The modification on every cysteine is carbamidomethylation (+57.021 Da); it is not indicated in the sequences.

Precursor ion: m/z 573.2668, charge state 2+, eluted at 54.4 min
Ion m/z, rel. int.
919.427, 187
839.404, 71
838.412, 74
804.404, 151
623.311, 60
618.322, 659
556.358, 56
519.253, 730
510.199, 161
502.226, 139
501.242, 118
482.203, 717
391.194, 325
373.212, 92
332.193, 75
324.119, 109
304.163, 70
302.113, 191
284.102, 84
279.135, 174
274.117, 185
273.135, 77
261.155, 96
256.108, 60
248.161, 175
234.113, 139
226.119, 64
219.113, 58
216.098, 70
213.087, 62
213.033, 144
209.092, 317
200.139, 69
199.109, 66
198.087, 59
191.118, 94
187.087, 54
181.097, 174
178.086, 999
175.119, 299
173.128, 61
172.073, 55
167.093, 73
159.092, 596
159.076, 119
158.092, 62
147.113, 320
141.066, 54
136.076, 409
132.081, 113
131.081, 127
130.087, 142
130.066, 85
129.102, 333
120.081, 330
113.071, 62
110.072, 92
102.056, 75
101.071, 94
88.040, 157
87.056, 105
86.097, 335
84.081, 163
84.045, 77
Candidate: EPDWVQSER [very high]
PTMs: none | Calculated mass: 1144.5149 Da | Precursor error: +3.6 ppm | Bond coverage: 7 of 8 | Protein: Reticulocalbin-3 (calu-1, G5EBH7) | Location: 223-231 | Protein's organism: Caenorhabditis elegans | Measured neutral mass: 1144.519 Da
Annotation: 84.05 -> immonium E-H2O, 88.04 -> immonium D, 101.07 -> immonium Q, 102.06 -> a1, 158.09 -> y1-NH3, 159.09 -> immonium W, 175.12 -> y1, 199.11 -> a2, 209.09 -> b2-H2O, 304.16 -> y2, 324.12 -> b3-H2O, 391.19 -> y3, 501.24 -> y4-H2O, 502.23 -> y4-NH3, 510.20 -> b4-H2O, 519.25 -> y4, 618.32 -> y5, 804.40 -> y6, 919.43 -> y7

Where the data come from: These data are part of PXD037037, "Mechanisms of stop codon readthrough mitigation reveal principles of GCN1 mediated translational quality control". Organisms in this study: Caenorhabditis elegans and Homo sapiens. Enzyme used for proteolysis: trypsin. Fragmentation was carried out by HCD, with Q Exactive HF as the instrument.